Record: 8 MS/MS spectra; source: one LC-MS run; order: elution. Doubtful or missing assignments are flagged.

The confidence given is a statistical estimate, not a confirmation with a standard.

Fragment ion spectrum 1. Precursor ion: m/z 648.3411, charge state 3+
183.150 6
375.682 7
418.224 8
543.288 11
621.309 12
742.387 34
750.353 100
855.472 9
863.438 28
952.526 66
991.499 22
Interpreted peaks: 543.288 is y5, 742.387 is y7 +AQ, 855.472 is y8 +L, 952.526 is y9 +P, 621.309 is b6, 750.353 is b7 +E, 375.682 is b7++, 863.438 is b8 +I, 991.499 is b9 +Q
Putative IDs: {"[Formyl]-KGQHAAEIQPLAQSHATK": "very weak", "K[Formyl]GQHAAEIQPLAQSHATK": "very weak"}
The doubt is over which residue is modified.

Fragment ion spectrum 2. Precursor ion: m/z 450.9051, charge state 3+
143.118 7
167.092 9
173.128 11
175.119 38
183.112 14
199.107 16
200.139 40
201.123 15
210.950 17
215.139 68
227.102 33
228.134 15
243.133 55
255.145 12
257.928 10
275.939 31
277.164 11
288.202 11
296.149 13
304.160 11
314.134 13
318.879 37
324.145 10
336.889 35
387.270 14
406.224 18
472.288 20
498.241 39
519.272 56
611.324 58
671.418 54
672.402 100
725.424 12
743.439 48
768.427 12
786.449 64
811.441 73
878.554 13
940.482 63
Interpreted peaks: 175.119 is y1 +R, 304.160 is y2 +E, 498.241 is y3 +H[Carbamidomethyl], 611.324 is y4 +L, 811.441 is y6 +SI, 406.224 is y6++, 940.482 is y7 +E, 519.272 is y8++ +P, 243.133 is b2 +LE, 215.139 is a2, 173.128 is internal SI-CO, 183.112 is internal SI-H2O, 199.107 is internal PE-CO, 201.123 is internal SI, 227.102 is internal PE, 314.134 is internal PES
Putative IDs: {"LEAPESILH[Carbamidomethyl]ER": "moderate"}

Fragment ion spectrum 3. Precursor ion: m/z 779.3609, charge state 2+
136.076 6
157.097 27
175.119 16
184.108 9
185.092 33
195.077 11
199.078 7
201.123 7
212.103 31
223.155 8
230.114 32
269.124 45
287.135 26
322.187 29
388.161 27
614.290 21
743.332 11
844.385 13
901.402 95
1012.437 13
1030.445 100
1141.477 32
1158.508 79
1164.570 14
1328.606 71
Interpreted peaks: 175.119 is y1 +R, 743.332 is b6, 844.385 is b7 +T, 901.402 is b8 +G, 1158.508 is b10 +QE, 1012.437 is b9-NH3, 1141.477 is b10-NH3, 269.124 is internal TGQ-H2O, 287.135 is internal TGQ
Putative IDs: {"NRQTENTGQEHSR isolated at M+1": "moderate"}

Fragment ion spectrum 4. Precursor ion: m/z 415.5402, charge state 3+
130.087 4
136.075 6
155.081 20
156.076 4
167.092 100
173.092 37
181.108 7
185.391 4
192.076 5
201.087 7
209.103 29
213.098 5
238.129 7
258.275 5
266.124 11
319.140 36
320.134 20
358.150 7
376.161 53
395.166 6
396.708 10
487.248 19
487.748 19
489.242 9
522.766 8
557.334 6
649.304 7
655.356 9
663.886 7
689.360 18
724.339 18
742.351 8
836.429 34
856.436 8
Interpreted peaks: 489.242 is y4, 689.360 is y6 +SL, 836.429 is y7 +F, 487.248 is y8++ +H, 522.766 is y9++ +A, 201.087 is b2 +AE, 487.748 is b9-H2O++, 173.092 is a2, 136.075 is imm. Y
Putative IDs: {"AEAHFSLVHYA": "very strong"}

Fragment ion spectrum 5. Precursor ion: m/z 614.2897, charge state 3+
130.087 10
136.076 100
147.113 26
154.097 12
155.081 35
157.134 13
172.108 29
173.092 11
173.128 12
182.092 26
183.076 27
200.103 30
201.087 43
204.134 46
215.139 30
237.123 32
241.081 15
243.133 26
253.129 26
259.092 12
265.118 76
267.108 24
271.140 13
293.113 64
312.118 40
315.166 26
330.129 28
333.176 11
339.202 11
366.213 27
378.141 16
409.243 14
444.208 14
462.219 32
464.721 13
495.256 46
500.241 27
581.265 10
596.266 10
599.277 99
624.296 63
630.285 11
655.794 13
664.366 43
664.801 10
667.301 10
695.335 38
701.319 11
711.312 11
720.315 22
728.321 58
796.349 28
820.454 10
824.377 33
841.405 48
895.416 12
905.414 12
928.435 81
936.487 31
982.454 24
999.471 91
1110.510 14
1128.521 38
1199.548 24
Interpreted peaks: 147.113 is y1 +K, 204.134 is y2 +G, 333.176 is y3 +E, 462.219 is y4 +E, 599.277 is y5 +H, 728.321 is y6 +E, 841.405 is y7 +L, 928.435 is y8 +S, 464.721 is y8++, 999.471 is y9 +A, 500.241 is y9++, 1128.521 is y10 +E, 1199.548 is y11 +A, 664.801 is y12++ +E, 200.103 is b2 +QA, 271.140 is b3 +A, 130.087 is y1-NH3, 315.166 is y3-H2O, 444.208 is y4-H2O, 581.265 is y5-H2O, 1110.510 is y10-H2O, 655.794 is y12-H2O++, 720.315 is y13-H2O++, 182.092 is b2-H2O, 183.076 is b2-NH3, 253.129 is b3-H2O, 366.213 is b4-H2O, 495.256 is b5-H2O, 624.296 is b6-H2O, 695.335 is b7-H2O, 824.377 is b8-H2O, 895.416 is b9-H2O, 982.454 is b10-H2O, 172.108 is a2, 173.092 is internal EA-CO, 201.087 is internal EA, 215.139 is internal LE-CO, 241.081 is internal EE-H2O, 243.133 is internal LE, 259.092 is internal EE, 267.108 is internal EH, 312.118 is internal EEA-H2O, 330.129 is internal EEA
Putative IDs: {"QAALEEAEASLEHEEGK": "very strong"}

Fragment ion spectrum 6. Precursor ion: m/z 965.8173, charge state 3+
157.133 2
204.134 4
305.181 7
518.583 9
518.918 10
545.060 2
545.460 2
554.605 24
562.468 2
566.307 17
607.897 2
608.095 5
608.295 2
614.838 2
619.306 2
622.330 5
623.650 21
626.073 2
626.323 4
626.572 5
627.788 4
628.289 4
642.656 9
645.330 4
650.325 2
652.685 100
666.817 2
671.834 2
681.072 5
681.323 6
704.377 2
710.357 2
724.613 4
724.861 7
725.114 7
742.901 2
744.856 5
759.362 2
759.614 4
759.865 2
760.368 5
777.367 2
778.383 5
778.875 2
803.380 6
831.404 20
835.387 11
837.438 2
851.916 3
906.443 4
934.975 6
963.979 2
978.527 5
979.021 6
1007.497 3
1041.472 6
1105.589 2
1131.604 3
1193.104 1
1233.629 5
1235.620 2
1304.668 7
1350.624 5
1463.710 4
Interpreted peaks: -
Putative IDs: unidentified

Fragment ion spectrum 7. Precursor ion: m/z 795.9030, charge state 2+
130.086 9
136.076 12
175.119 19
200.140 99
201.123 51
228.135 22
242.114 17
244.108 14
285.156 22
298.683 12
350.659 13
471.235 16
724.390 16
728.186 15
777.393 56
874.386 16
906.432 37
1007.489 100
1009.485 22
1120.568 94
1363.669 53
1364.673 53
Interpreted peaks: 175.119 is y1 +R, 777.393 is y7, 906.432 is y8 +E, 1007.489 is y9 +T, 1120.568 is y10 +L, 1363.669 is y12 +GW, 228.135 is b2 +[Carbamidomethyl]-GI, 285.156 is b3 +G, 471.235 is b4 +W, 200.140 is a2, 244.108 is internal GW, 1364.673 is y12 isotope
Putative IDs: {"[Carbamidomethyl]-GIGWLTEGSVEVMR": "weak"}

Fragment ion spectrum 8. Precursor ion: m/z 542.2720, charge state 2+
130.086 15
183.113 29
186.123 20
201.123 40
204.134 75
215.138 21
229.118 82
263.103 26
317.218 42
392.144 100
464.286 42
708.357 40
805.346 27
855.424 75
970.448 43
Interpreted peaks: -
Putative IDs: not identified

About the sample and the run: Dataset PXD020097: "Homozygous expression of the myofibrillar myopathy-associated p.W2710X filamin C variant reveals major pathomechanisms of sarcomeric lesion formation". Material from Mus musculus was analysed. Laser microdissection of type I and II soleus fiber sarcoplasm; formic acid lysis, reduction/alkylation, tryptic digestion; ~200 ng peptides on UltiMate 3000 nano LC coupled to Q Exactive, label-free DDA; Mascot search, spectral counting. Conditions of this sample: material: soleus muscle fiber sarcoplasm, laser-microdissected; extract: tryptic digest. Proteins were cut into peptides with trypsin. For these measurements the instrument was Q Exactive.